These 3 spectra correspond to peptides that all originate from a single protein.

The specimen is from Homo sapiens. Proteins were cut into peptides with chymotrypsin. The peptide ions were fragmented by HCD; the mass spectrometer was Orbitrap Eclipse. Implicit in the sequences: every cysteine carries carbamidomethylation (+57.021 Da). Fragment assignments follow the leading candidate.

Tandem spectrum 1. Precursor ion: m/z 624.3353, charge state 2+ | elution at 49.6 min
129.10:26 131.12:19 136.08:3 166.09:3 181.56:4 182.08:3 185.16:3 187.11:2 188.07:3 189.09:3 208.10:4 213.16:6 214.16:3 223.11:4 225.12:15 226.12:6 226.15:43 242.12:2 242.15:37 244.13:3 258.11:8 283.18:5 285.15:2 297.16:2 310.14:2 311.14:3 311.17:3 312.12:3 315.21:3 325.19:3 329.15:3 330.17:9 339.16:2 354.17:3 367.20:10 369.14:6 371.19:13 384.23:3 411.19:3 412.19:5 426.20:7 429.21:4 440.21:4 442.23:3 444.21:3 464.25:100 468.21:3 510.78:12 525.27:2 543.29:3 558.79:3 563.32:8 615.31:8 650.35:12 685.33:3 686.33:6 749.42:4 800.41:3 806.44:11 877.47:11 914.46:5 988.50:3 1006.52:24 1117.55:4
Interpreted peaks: 182.08 (y1 +Y), 367.20 (y3 +KG), 464.25 (y4 +P), 563.32 (y5 +V), 650.35 (y6 +S), 749.42 (y7 +V), 806.44 (y8 +G), 877.47 (y9 +A), 1006.52 (y10 +E), 242.15 (b2 +LQ), 371.19 (b3 +E), 442.23 (b4 +A), 988.50 (y10-H2O), 1117.55 (y11-NH3), 558.79 (y11-H2O++), 225.12 (b2-NH3), 354.17 (b3-NH3), 214.16 (a2), 187.11 (internal-VS), 226.12 (internal-GVS-H2O), 226.15 (internal-PK), 244.13 (internal-GVS), 258.11 (internal-QE), 283.18 (internal-PKG), 329.15 (internal-QEA), 136.08 (imm Y)
Candidate: LQEAGVSVPKGY
ID confidence: 0.99
Lower-ranked matches: none close

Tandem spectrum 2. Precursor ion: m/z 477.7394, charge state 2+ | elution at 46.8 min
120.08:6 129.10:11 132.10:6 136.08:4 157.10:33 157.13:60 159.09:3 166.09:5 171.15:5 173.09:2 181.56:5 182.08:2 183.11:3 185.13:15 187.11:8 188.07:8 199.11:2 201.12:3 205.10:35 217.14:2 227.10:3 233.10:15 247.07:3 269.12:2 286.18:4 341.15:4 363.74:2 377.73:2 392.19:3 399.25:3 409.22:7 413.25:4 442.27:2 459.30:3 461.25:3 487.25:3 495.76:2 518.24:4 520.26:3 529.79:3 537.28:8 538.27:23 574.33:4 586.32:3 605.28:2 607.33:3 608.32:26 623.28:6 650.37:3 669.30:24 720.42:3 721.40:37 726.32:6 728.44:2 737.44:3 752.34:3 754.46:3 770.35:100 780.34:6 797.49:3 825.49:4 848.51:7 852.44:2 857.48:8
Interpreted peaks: 166.09 (y1 +F), 409.22 (y3 +RS), 538.27 (y4 +E), 669.30 (y5 +M), 770.35 (y6 +T), 185.13 (b2 +AI), 286.18 (b3 +T), 392.19 (y3-NH3), 752.34 (y6-H2O), 157.13 (a2), 205.10 (internal-TM-CO), 233.10 (internal-TM), 518.24 (internal-TMER), 120.08 (imm F)
Candidate: AITMERSF
ID confidence: 0.99
Lower-ranked matches: none close

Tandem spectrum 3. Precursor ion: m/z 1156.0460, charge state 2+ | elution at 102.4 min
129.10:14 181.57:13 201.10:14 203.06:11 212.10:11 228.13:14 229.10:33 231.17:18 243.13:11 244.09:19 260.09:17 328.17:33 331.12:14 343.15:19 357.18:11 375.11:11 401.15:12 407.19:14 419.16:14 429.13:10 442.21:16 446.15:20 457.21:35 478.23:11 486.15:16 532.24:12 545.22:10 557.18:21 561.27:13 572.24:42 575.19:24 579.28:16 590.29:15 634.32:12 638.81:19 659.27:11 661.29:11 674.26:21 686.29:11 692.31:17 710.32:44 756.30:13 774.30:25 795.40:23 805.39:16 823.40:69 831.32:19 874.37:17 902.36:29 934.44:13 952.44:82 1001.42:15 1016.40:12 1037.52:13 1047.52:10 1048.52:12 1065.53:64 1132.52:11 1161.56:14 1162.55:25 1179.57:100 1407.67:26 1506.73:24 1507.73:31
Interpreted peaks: 231.17 (y2 +VL), 1132.52 (y11), 407.19 (b3 +KYD), 478.23 (b4 +A), 579.28 (b5 +T), 710.32 (b6 +M), 823.40 (b7 +I), 952.44 (b8 +E), 1065.53 (b9 +I), 1179.57 (b10 +N), 590.29 (b10++), 638.81 (b11++ +P), 1407.67 (b12 +M), 1506.73 (b13 +V), 561.27 (b5-H2O), 692.31 (b6-H2O), 805.39 (b7-H2O), 934.44 (b8-H2O), 1047.52 (b9-H2O), 1161.56 (b10-H2O), 1162.55 (b10-NH3), 795.40 (a7), 201.10 (internal-PM-CO), 203.06 (internal-DS), 212.10 (internal-NP), 228.13 (internal-IN), 229.10 (internal-PM), 243.13 (internal-IE), 244.09 (internal-DGA), 260.09 (internal-SDG), 328.17 (internal-PMV), 331.12 (internal-SDGA), 343.15 (internal-NPM), 357.18 (internal-EIN), 375.11 (internal-DSDG), 419.16 (internal-DATM), 442.21 (internal-NPMV), 457.21 (internal-PMVE), 572.24 (internal-PMVED), 659.27 (internal-PMVEDS), 1048.52 (b9-H2O isotope), 1507.73 (b13 isotope)
Candidate: KYDATMIEINPMVEDSDGAVL
ID confidence: 0.99
Lower-ranked matches: none close

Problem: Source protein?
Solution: Succinate--CoA ligase [ADP-forming] subunit beta, mitochondrial (SUCLA2, Q9P2R7).

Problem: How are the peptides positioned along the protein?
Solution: LQEAGVSVPKGY (64-75), AITMERSF (170-177), KYDATMIEINPMVEDSDGAVL (249-269).

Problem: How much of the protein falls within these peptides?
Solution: A total of 41 of 463 residues (9%).